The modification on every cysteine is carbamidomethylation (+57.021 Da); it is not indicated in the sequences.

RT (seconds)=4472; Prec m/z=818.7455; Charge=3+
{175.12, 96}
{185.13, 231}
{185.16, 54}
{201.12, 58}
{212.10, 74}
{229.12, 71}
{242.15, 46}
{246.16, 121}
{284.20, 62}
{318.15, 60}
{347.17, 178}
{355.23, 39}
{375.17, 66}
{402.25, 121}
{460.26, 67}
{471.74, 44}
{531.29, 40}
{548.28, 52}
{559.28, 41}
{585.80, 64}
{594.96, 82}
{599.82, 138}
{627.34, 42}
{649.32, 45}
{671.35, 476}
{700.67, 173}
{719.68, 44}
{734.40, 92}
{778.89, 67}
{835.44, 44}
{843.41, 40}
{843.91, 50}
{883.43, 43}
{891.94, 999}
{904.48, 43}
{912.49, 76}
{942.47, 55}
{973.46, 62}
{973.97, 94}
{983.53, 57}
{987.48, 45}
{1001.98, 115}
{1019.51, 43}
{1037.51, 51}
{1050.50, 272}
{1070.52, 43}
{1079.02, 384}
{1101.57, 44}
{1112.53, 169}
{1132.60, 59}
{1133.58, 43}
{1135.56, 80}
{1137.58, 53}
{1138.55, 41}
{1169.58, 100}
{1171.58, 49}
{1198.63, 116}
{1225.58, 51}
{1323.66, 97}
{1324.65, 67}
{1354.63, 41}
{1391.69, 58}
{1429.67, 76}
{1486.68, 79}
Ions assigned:
y1	175.12
b2	185.13
int(ID-28)	201.12
int(GPG)	212.10
int(ID)	229.12
int(AIG)	242.15
int(PGY)	318.15
b4	355.23
int(GPGY)	375.17
y3	402.25
y8^2+	471.74
y10^2+	585.80
y6	671.35
y20^3+	719.68
y14^2+	778.89
y15^2+	843.41
y15^2+ iso1	843.91
y16^2+	891.94
y8	942.47
y17^2+	973.46
y18^2+	1001.98
y19^2+	1050.50
y20^2+	1079.02
y21^2+	1135.56
Top hit: IAIGPGYPEGTIDLDRDPGDNIR - 0.99
Modifications: none
Theoretical neutral mass: 2453.2187 Da
Bond coverage: 13 of 22
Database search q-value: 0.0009
Protein: Fructose-1,6-bisphosphatase (glpX, A0ABX6ED38)
Position in protein: 134-156

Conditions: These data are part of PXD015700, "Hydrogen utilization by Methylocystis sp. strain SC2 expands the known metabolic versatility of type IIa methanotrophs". The material is from Methylocystis hydrogenophila. Cell pellets lysed by sonication in 2% sodium deoxycholate with TCEP at 95 °C, alkylated with iodoacetamide, digested with LysC and trypsin, SDC removed with TFA, C18 desalted; label-free LC-MS/MS on Q Exactive. Recorded for this sample: strain: SC2; material: cells. The digesting enzyme was trypsin. Data were collected on Q Exactive.